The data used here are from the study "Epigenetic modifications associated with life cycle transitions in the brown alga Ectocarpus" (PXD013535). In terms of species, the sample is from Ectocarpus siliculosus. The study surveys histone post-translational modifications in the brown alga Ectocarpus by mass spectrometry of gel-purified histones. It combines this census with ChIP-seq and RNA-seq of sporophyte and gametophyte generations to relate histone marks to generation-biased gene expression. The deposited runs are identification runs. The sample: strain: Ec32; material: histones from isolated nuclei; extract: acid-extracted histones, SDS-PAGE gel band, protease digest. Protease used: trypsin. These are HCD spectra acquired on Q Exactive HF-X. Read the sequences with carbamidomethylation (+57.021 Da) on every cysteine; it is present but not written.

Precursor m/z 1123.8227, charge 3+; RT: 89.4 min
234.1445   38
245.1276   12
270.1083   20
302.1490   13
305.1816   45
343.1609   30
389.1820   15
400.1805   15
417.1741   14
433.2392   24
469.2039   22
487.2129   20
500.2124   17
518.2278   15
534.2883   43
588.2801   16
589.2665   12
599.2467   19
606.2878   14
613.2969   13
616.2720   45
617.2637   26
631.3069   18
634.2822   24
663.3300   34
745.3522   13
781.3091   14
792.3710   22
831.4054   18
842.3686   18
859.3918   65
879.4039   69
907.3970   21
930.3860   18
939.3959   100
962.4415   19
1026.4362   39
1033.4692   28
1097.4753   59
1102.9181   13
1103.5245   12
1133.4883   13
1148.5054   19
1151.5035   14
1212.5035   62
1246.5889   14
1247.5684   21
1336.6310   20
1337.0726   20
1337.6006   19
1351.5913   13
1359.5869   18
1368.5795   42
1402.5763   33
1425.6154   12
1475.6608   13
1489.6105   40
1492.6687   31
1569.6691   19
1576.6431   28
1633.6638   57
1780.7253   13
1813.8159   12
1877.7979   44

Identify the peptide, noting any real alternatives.
1. NVEGSFPGDFTLGGNPFGSSW(+3.99)DAM(+15.99)SEETQASK (0.90)

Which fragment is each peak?
939.3959 is y17++; 879.4039 is y8+; 1212.5035 is y11+; 1097.4753 is y10+; 1633.6638 is y15+; 305.1816 is y3+; 616.2720 is b6-H2O+; 1877.7979 is y17+; 534.2883 is y5+; 1368.5795 is y26++; 1489.6105 is y13+; 1026.4362 is y9+; 234.1445 is y2+; 663.3300 is y6+; 1402.5763 is y12+; 1492.6687 is b15+; 343.1609 is b3+; 1576.6431 is y14+; 433.2392 is y4+; 634.2822 is b6+; 469.2039 is b5-H2O+; 792.3710 is y7+; 907.3970 is y17-CH4SO++; 487.2129 is b5+; 270.1083 is int PGD; 1148.5054 is y11-CH4SO+; 962.4415 is y9-CH4SO+; 1569.6691 is y30-H2O++; 930.3860 is y17-H2O++; 1359.5869 is y26-H2O++; 631.3069 is int PGDFTL; 389.1820 is int GSFP; 400.1805 is b4+; 518.2278 is int PGDFT; 417.1741 is int FPGD; 606.2878 is a6+; 1151.5035 is b11+; 1780.7253 is y16+; 302.1490 is int FPG; 1133.4883 is b11-H2O+; 1425.6154 is y13-CH4SO+; 245.1276 is int FP

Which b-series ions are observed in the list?
b3, b4, b5, b6, b11 and b15.

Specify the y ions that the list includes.
y2, y3, y4, y5, y6, y7, y8, y9, y10, y11, y12, y13, y14, y15, y16, y17 and y26.